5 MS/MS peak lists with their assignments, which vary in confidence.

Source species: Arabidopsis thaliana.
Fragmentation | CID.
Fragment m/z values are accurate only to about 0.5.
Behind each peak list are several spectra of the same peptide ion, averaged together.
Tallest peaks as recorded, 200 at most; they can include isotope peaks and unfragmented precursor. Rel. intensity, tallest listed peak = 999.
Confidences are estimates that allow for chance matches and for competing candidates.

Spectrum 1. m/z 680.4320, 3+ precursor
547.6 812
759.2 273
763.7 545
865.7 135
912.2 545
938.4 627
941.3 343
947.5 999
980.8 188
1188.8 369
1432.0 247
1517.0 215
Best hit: [iTRAQ8plex]-PLLGC[Carbamidomethyl]TIK[iTRAQ8plex]PK[iTRAQ8plex] (confidence 0.60) / something else (confidence 0.40)
Peak assignments: 980.8 (y3) | 547.6 (y4^2)

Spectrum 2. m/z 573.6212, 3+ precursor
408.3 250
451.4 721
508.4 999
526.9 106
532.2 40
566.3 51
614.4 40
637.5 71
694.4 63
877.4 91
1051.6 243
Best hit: [iTRAQ8plex]-YFC[Carbamidomethyl]EFC[Carbamidomethyl]GK[iTRAQ8plex] (confidence 0.99)
Chemical formula: C64[13C]14H115N17[15N]2O20S2
Order taken from the database: Y1-E4
Peak assignments: 451.4 (y1) | 508.4 (y2) | 408.3 (y4^2) | 1051.6 (b5)

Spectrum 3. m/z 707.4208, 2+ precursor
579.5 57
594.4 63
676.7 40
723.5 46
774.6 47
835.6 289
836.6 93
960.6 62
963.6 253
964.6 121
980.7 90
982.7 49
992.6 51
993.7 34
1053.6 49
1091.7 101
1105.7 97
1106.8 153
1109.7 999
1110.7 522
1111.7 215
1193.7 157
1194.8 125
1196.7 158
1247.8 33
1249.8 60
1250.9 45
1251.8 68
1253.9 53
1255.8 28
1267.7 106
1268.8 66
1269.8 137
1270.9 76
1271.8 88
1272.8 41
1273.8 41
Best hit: [iTRAQ8plex]-GMTGAIQK[iTRAQ8plex] (confidence 0.90)
Chemical formula: C47[13C]14H108N16[15N]2O17S
Protein match: Cysteine synthase, chloroplastic/chromoplastic (OASB, P47999)
Order taken from the database: G1-T3, G4-I6
Peak assignments: 579.5 (y2) | 594.4 (b3) | 835.6 (b6) | 963.6 (b7) | 836.6 (b6 isotope) | 964.6 (b7 isotope)

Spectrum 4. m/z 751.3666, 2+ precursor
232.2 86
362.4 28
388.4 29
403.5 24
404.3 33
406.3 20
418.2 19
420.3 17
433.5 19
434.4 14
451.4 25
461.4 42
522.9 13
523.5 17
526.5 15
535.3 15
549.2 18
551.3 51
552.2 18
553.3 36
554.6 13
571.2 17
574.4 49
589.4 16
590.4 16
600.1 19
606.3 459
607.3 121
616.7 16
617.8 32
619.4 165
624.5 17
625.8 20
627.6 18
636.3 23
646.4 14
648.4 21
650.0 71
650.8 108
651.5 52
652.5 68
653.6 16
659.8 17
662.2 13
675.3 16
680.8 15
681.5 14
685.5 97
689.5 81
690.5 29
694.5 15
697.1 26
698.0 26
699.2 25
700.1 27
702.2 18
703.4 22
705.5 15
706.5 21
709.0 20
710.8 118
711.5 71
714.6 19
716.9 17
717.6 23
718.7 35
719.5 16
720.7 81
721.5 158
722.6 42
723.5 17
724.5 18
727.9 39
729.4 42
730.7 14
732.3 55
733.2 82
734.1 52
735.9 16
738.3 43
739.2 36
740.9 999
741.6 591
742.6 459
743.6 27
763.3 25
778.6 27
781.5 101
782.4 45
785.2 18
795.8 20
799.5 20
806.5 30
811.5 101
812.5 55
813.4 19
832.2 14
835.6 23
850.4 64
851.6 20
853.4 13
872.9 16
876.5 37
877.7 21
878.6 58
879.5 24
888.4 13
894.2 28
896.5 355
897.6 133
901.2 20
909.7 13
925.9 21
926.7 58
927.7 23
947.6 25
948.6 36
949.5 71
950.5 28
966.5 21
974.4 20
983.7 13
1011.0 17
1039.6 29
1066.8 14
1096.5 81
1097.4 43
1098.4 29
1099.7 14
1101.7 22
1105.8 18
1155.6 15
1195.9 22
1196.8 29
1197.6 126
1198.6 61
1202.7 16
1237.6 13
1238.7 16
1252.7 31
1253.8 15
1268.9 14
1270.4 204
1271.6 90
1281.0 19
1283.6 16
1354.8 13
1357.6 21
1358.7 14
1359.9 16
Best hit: [iTRAQ8plex]-TFVEN[Deamidated]GMADGR (confidence 0.99)
Chemical formula: C56[13C]7H100N17[15N]O22S
Protein match: Monodehydroascorbate reductase, chloroplastic/mitochondrial (MDAR5, P92947)
Order taken from the database: G6-D9, G10-R11
Peak assignments: 232.2 (y2) | 606.3 (y6) | 721.5 (y7) | 850.4 (y8) | 949.5 (y9) | 1096.5 (y10) | 406.3 (b1) | 553.3 (b2) | 652.5 (b3) | 781.5 (b4) | 896.5 (b5) | 703.4 (y7-H2O) | 607.3 (y6 isotope) | 653.6 (b3 isotope) | 722.6 (y7 isotope) | 782.4 (b4 isotope) | 897.6 (b5 isotope) | 950.5 (y9 isotope) | 1097.4 (y10 isotope)

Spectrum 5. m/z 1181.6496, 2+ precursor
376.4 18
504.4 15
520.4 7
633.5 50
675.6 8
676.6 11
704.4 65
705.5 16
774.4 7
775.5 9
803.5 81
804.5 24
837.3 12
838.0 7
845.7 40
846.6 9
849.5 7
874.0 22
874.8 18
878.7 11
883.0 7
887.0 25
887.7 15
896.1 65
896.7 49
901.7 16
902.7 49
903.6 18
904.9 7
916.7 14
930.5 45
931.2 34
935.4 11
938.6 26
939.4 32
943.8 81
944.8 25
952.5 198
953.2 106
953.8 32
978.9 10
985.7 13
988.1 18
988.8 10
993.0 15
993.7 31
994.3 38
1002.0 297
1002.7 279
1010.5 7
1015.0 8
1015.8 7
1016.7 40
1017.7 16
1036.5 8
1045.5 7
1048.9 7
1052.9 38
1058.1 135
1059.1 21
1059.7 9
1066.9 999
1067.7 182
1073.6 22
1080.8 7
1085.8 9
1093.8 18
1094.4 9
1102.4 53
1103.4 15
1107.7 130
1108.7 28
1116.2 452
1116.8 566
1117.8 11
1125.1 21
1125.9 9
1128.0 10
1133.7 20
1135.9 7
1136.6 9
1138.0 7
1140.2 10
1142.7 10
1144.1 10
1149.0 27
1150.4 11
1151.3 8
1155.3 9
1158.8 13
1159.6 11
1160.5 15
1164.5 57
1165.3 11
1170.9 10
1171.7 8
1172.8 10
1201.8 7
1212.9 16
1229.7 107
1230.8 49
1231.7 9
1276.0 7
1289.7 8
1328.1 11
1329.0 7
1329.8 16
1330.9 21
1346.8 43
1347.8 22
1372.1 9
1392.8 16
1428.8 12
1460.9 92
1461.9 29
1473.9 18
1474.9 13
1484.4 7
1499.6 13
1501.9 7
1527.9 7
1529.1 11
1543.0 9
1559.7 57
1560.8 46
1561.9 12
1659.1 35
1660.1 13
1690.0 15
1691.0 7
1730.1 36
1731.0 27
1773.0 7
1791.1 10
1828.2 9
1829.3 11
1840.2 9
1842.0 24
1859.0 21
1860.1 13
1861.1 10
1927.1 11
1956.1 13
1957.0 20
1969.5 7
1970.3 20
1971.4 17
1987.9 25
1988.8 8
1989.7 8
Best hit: [iTRAQ8plex]-AQEAVVNGRPFSETLVEVL (confidence 0.99)
Chemical formula: C98[13C]7H172N27[15N]O33
Protein match: ATP synthase gamma chain 1, chloroplastic (ATPC1, Q01908)
Order taken from the database: P10-L15
Peak assignments: 1133.7 (y10) | 1346.8 (y12) | 1460.9 (y13) | 1559.7 (y14) | 1659.1 (y15) | 1730.1 (y16) | 1859.0 (y17) | 994.3 (y18^2) | 633.5 (b3) | 704.4 (b4) | 803.5 (b5) | 902.7 (b6) | 1016.7 (b7) | 1073.6 (b8) | 1229.7 (b9) | 952.5 (b15^2) | 1002.0 (b16^2) | 1066.9 (b17^2) | 1116.2 (b18^2) | 1842.0 (y17-NH3) | 943.8 (b15-H2O^2) | 705.5 (b4 isotope) | 804.5 (b5 isotope) | 903.6 (b6 isotope) | 1017.7 (b7 isotope) | 1230.8 (b9 isotope) | 1347.8 (y12 isotope) | 1461.9 (y13 isotope) | 1660.1 (y15 isotope) | 1731.0 (y16 isotope) | 1860.1 (y17 isotope)